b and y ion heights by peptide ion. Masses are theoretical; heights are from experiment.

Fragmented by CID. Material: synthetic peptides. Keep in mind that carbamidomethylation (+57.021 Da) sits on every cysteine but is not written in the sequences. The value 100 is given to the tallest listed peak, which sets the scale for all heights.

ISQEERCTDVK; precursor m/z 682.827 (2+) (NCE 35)
201.12(1) "b2"
246.18(20) "y2"
311.65(1) "y5++"
329.18(1) "b3"
361.21(1) "y3"
372.19(1) "b6++"
389.70(1) "y6++"
452.20(1) "b7++"
454.22(1) "y7++"
458.22(1) "b4"
462.26(1) "y4"
502.73(1) "b8++"
518.74(1) "y8++"
560.24(8) "b9++"
582.77(4) "y9++"
587.27(3) "b5"
609.77(1) "b10++"
622.29(2) "y5"
626.29(11) "y10++"
743.37(2) "b6"
778.39(5) "y6"
903.40(1) "b7"
907.43(5) "y7"
1004.45(3) "b8"
1036.47(2) "y8"
1119.47(100) "b9"
1164.53(1) "y9"
1218.54(21) "b10"
1251.56(1) "y10"

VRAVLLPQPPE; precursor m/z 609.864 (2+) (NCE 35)
245.11(12) "y2"
256.18(1) "b2"
270.19(1) "b5++"
327.21(1) "b3"
342.17(82) "y3"
375.26(1) "b7++"
426.28(3) "b4"
439.28(2) "b8++"
470.22(1) "y4"
487.81(10) "b9++"
536.34(3) "b10++"
539.37(11) "b5"
560.33(1) "y10++"
567.28(36) "y5"
652.45(45) "b6"
680.36(11) "y6"
749.50(2) "b7"
793.45(2) "y7"
877.56(100) "b8"
892.51(1) "y8"
963.55(1) "y9"
974.61(1) "b9"
1071.67(1) "b10"

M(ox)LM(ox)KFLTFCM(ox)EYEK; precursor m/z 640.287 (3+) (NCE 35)
220.11(2) "y3++"
261.13(20) "b2"
276.16(15) "y2"
342.17(9) "b5++"
358.15(12) "y5++"
398.71(21) "b6++"
408.16(14) "b3"
438.17(33) "y6++"
439.22(33) "y3"
449.23(52) "b7++"
511.70(66) "y7++"
536.26(15) "b4"
562.23(81) "y8++"
568.26(30) "y4"
602.78(50) "b9++"
676.30(9) "b10++"
683.33(27) "b5"
692.30(12) "y10++"
715.30(53) "y5"
740.82(34) "b11++"
756.35(5) "y11++"
796.41(53) "b6"
822.35(33) "b12++"
829.87(66) "y12++"
875.33(100) "y6"
886.41(37) "y13++"
886.87(37) "b13++"
897.46(52) "b7"
1022.40(63) "y7"
1044.53(14) "b8"
1123.44(31) "y8"
1204.56(3) "b9"
1236.53(1) "y9"
1383.60(1) "y10"
1480.63(1) "b11"

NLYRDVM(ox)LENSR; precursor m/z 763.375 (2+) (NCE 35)
228.13(2) "b2"
262.15(6) "y2"
376.19(44) "y3"
381.20(1) "b6++"
383.18(1) "y6++"
391.20(7) "b3"
454.72(1) "b7++"
490.23(2) "y8++"
505.24(12) "y4"
511.26(4) "b8++"
547.30(20) "b4"
568.28(2) "y9++"
575.78(6) "b9++"
618.32(20) "y5"
649.81(10) "y10++"
662.33(100) "b5"
676.32(3) "b11++"
706.35(12) "y11++"
765.36(1) "y6"
864.42(53) "y7"
908.43(15) "b7"
979.45(26) "y8"
1021.51(16) "b8"
1135.55(1) "y9"
1150.56(44) "b9"
1264.60(9) "b10"
1298.62(1) "y10"
1351.63(8) "b11"

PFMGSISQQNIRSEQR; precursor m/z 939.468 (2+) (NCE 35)
303.18(34) "y2"
376.17(4) "b3"
432.22(3) "y3"
433.19(6) "b4"
519.25(28) "y4"
520.22(13) "b5"
579.80(2) "y9++"
623.32(11) "y10++"
633.31(5) "b6"
675.35(6) "y5"
679.86(12) "y11++"
680.35(12) "b12++"
720.34(4) "b7"
723.38(16) "y12++"
751.89(8) "y13++"
788.38(11) "b14++"
788.44(11) "y6"
817.41(19) "y14++"
848.40(5) "b8"
852.41(8) "b15++"
890.94(24) "y15++"
902.48(9) "y7"
976.46(8) "b9"
1030.54(5) "y8"
1090.50(8) "b10"
1158.60(4) "y9"
1203.58(12) "b11"
1245.63(8) "y10"
1358.71(1) "y11"
1359.68(20) "b12"
1445.75(2) "y12"
1446.72(5) "b13"
1502.77(1) "y13"
1575.76(100) "b14"
1633.81(1) "y14"
1703.82(22) "b15"
1780.88(1) "y15"

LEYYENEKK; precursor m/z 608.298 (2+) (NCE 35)
243.13(27) "b2"
275.21(13) "y2"
404.25(1) "y3"
405.70(1) "y6++"
406.20(11) "b3"
487.23(90) "y7++"
518.29(13) "y4"
535.25(1) "b8++"
551.76(19) "y8++"
569.26(4) "b4"
647.34(20) "y5"
698.30(3) "b5"
810.40(42) "y6"
812.35(2) "b6"
941.39(12) "b7"
973.46(100) "y7"
1069.48(3) "b8"
1102.51(5) "y8"

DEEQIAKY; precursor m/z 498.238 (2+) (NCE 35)
182.08(84) "y1"
245.08(12) "b2"
310.18(55) "y2"
374.12(9) "b3"
376.20(4) "y6++"
381.21(35) "y3"
407.70(50) "b7++"
440.72(6) "y7++"
494.30(1) "y4"
502.18(2) "b4"
615.26(31) "b5"
622.36(13) "y5"
686.30(77) "b6"
751.40(23) "y6"
814.39(100) "b7"
880.44(1) "y7"

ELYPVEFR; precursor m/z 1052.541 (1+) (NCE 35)
322.19(24) "y2"
406.20(1) "b3"
451.23(1) "y3"
503.25(1) "b4"
550.30(2) "y4"
602.32(2) "b5"
647.35(17) "y5"
731.36(3) "b6"
810.41(15) "y6"
878.43(2) "b7"
923.50(100) "y7"

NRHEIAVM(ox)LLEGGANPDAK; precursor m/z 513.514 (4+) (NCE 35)
147.11(1) "y1"
167.09(1) "y3++"
204.61(1) "b3++"
218.15(1) "y2"
269.13(1) "b4++"
271.15(1) "b2"
272.64(1) "y5++"
274.15(1) "b7+++"
308.16(2) "y6++"
323.16(3) "b8+++"
325.67(1) "b5++"
333.18(1) "y3"
336.67(3) "y7++"
360.86(9) "b9+++"
361.19(9) "b6++"
365.18(21) "y8++"
398.55(100) "b10+++"
408.21(1) "b3"
429.70(31) "y9++"
430.23(31) "y4"
441.57(53) "b11+++"
460.57(29) "b12+++"
479.58(20) "b13+++"
484.24(19) "b8++"
486.24(5) "y10++"
503.26(19) "b14+++"
537.25(1) "b4"
540.78(55) "b9++"
541.28(50) "b15+++"
542.79(1) "y11++"
544.27(11) "y5"
573.63(1) "b16+++"
594.30(4) "y17+++"
597.33(41) "b10++"
615.31(6) "y6"
616.30(3) "y12++"
635.65(6) "b18+++"
646.34(1) "y18+++"
650.34(1) "b5"
661.85(46) "b11++"
672.33(12) "y7"
690.36(9) "b12++"
701.36(1) "y14++"
718.87(12) "b13++"
721.37(1) "b6"
729.35(30) "y8"
754.39(4) "b14++"
811.41(3) "b15++"
820.44(1) "b7"
822.42(1) "y16++"
858.40(33) "y9"
917.45(1) "b17++"
967.48(1) "b8"
971.48(1) "y10"
1080.56(1) "b9"
1193.65(1) "b10"

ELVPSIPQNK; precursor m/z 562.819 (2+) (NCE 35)
243.13(17) "b2"
261.16(2) "y2"
300.18(1) "y5++"
342.20(18) "b3"
389.21(1) "y3"
392.22(45) "y7++"
439.26(1) "b4"
441.76(10) "y8++"
486.27(37) "y4"
498.30(1) "y9++"
526.29(1) "b5"
599.35(3) "y5"
639.37(7) "b6"
686.38(2) "y6"
736.42(1) "b7"
783.44(100) "y7"
864.48(1) "b8"
882.50(5) "y8"
978.53(1) "b9"
995.59(1) "y9"

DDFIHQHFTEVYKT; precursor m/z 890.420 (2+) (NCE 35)
248.16(1) "y2"
378.13(7) "b3"
411.22(10) "y3"
447.20(1) "b7++"
491.21(2) "b4"
510.29(7) "y4"
520.73(3) "b8++"
571.26(4) "b9++"
576.79(1) "y9++"
628.27(15) "b5"
635.78(47) "b10++"
639.33(4) "y5"
645.32(26) "y10++"
685.31(75) "b11++"
701.86(4) "y11++"
740.38(9) "y6"
756.33(20) "b6"
766.84(44) "b12++"
775.39(100) "y12++"
830.89(50) "b13++"
832.91(40) "y13++"
893.39(4) "b7"
1024.51(24) "y8"
1040.46(16) "b8"
1141.51(6) "b9"
1152.57(14) "y9"
1270.55(23) "b10"
1289.63(17) "y10"
1369.62(59) "b11"
1402.71(1) "y11"
1532.68(31) "b12"
1549.78(1) "y12"

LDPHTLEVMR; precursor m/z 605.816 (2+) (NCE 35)
175.12(1) "y1"
229.12(1) "b2"
306.16(1) "y2"
324.18(1) "y5++"
326.17(1) "b3"
339.18(1) "b6++"
405.23(1) "y3"
443.23(4) "y7++"
453.24(1) "b8++"
463.23(20) "b4"
491.76(100) "y8++"
518.76(1) "b9++"
534.27(2) "y4"
549.27(2) "y9++"
564.28(2) "b5"
647.35(3) "y5"
677.36(1) "b6"
748.40(8) "y6"
806.40(1) "b7"
885.46(1) "y7"
905.47(1) "b8"
982.51(2) "y8"
1036.51(1) "b9"
1097.54(1) "y9"

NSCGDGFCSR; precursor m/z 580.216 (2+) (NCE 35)
175.12(3) "y1"
202.08(11) "b2"
262.15(14) "y2"
313.64(1) "y5++"
362.11(29) "b3"
371.15(1) "y6++"
399.66(1) "y7++"
419.13(6) "b4"
422.18(46) "y3"
479.68(87) "y8++"
523.19(46) "y9++"
534.16(25) "b5"
569.25(15) "y4"
591.18(1) "b6"
626.27(52) "y5"
738.25(11) "b7"
741.30(21) "y6"
798.32(100) "y7"
898.28(4) "b8"
958.35(50) "y8"
985.31(4) "b9"
1045.38(1) "y9"

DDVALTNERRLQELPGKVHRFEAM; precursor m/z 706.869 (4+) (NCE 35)
221.10(2) "y2"
231.06(2) "b2"
264.13(1) "y6+++"
297.15(1) "y7+++"
327.16(1) "y5++"
330.13(5) "b3"
339.85(1) "y8+++"
350.14(1) "y3"
390.87(1) "b10+++"
391.21(1) "y10+++"
395.69(27) "y6++"
401.17(3) "b4"
428.56(1) "b11+++"
428.90(1) "y11+++"
445.22(18) "y7++"
471.25(1) "b12+++"
497.21(2) "y4"
509.27(3) "y8++"
514.25(3) "b5"
514.26(3) "b13+++"
514.60(3) "y13+++"
537.78(1) "y9++"
551.96(1) "b14+++"
552.30(1) "y14+++"
585.80(4) "b10++"
586.31(11) "y10++"
604.33(1) "y15+++"
615.30(3) "b6"
642.34(15) "b11++"
642.85(15) "y11++"
646.01(2) "b17+++"
653.31(23) "y5"
656.36(25) "y16+++"
707.37(1) "y12++"
724.72(23) "b19+++"
737.39(2) "y18+++"
770.89(45) "b13++"
771.07(45) "y19+++"
771.40(45) "y13++"
776.76(22) "b20+++"
790.37(71) "y6"
808.77(5) "y20+++"
825.78(12) "b21+++"
827.43(69) "b14++"
832.45(26) "y21+++"
858.38(7) "b8"
865.47(11) "y22+++"
868.79(21) "b22+++"
875.96(3) "b15++"
889.43(31) "y7"
892.47(92) "b23+++"
903.81(5) "y23+++"
904.47(51) "b16++"
905.99(16) "y15++"
968.52(100) "b17++"
1014.49(1) "b9"
1018.05(23) "b18++"
1048.56(1) "y17++"
1074.55(3) "y9"
1086.58(1) "b19++"
1105.58(1) "y18++"
1164.63(1) "b20++"
1170.59(1) "b10"
1171.60(3) "y10"
1212.65(1) "y20++"
1283.67(1) "b11"
1284.69(1) "y11"
1297.70(1) "y22++"
1338.20(1) "b23++"
1411.73(1) "b12"
1413.73(1) "y12"
1540.77(1) "b13"
1653.86(1) "b14"